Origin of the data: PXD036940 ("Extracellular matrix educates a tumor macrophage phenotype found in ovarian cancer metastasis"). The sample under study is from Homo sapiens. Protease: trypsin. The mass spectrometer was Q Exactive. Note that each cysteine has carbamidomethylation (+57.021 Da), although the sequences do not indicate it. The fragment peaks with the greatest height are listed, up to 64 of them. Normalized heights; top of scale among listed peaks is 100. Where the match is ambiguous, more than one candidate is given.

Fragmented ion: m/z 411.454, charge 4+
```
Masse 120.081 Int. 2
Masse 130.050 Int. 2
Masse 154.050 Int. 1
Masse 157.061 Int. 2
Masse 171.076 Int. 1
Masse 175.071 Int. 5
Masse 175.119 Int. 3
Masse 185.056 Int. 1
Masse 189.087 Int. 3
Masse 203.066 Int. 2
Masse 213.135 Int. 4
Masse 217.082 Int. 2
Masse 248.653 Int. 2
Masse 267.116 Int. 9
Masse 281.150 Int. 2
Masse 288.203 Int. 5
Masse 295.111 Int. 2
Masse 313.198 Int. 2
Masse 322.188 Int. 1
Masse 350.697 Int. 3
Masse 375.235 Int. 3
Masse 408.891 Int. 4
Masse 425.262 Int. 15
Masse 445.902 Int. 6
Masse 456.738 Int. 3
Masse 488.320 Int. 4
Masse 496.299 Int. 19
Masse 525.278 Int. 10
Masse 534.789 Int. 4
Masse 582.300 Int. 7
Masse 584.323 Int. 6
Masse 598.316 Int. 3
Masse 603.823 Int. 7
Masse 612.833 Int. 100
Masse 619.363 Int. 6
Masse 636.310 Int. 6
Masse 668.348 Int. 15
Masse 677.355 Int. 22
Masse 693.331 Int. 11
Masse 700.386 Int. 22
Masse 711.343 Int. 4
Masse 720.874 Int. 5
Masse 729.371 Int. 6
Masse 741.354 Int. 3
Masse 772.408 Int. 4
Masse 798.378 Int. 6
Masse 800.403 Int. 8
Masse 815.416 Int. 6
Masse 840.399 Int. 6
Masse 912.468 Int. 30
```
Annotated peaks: {"y(1) +R": 175.119, "y(2) +I": 288.203, "y(3) +H": 425.262, "y(3)++": 213.135, "y(4) +A": 496.299, "y(4)++": 248.653, "y(5)++ +F": 322.188, "y(6) +G": 700.386, "y(6)++": 350.697, "y(7) +D": 815.416, "y(8) +P": 912.468, "y(8)++": 456.738, "y(9)++ +R": 534.789, "y(10)++ +V": 584.323, "y(11)++ +G": 612.833, "y(11)+++": 408.891, "y(12)++ +E": 677.355, "y(13)++ +S": 720.874, "b(2) +DS": 203.066, "y(11)-H2O++": 603.823, "y(12)-H2O++": 668.348, "b(2)-H2O": 185.056, "a(2)": 175.071, "SE-CO internal": 189.087, "SE internal": 217.082, "GVR internal": 313.198, "imm. F": 120.081}
Ranking:
1. DSSEGVRPDGFAHIR (confidence 99%)
PTMs: none
Matched intensity: 73%
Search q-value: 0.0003
Source protein: Collagen alpha-3(VI) chain (COL6A3, P12111)
Protein positions: 1442-1456
Protein's organism: Homo sapiens
Measured neutral mass: 1641.787 Da